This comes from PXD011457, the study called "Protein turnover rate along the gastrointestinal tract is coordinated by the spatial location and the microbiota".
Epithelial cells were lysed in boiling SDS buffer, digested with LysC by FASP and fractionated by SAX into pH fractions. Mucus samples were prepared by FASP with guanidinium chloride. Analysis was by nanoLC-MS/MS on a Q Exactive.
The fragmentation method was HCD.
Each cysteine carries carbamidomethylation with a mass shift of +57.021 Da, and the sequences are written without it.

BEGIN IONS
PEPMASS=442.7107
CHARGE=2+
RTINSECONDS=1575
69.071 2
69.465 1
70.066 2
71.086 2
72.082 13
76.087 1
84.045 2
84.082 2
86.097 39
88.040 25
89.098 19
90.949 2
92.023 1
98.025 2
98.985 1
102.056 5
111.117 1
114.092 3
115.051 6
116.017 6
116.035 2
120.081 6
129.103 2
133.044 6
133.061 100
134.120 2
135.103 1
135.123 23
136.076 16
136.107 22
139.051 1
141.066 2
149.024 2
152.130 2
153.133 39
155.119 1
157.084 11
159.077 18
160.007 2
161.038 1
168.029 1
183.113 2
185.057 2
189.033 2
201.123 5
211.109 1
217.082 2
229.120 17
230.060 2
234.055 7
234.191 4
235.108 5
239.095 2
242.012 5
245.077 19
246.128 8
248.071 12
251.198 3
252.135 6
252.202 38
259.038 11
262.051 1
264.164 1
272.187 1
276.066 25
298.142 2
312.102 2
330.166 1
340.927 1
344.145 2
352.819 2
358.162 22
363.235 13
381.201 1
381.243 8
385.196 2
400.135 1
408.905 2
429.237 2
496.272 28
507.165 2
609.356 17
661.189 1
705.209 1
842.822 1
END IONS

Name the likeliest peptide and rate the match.
DCIDEVK(+6), probability 0.99

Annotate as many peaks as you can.
72.082: V immonium, 84.045: E-H2O immonium, 86.097: L/I immonium, 88.040: a1, 102.056: E immonium, 133.044: C(cam) immonium, 135.123: y1-H2O, 136.107: y1-NH3, 153.133: y1, 201.123: int ID-CO, 217.082: int DE-CO, 229.120: int ID, 234.191: y2-H2O, 245.077: int DE, 248.071: a2, 252.202: y2, 276.066: b2, 344.145: int DEV, 358.162: int IDE, 363.235: y3-H2O, 381.243: y3, 385.196: y6(2+), 496.272: y4, 609.356: y5

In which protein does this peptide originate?
Calcium-activated chloride channel regulator 4A (Clca4a, Q6Q473), residues 422 to 428; the same sequence is also encoded elsewhere (other genes: 1).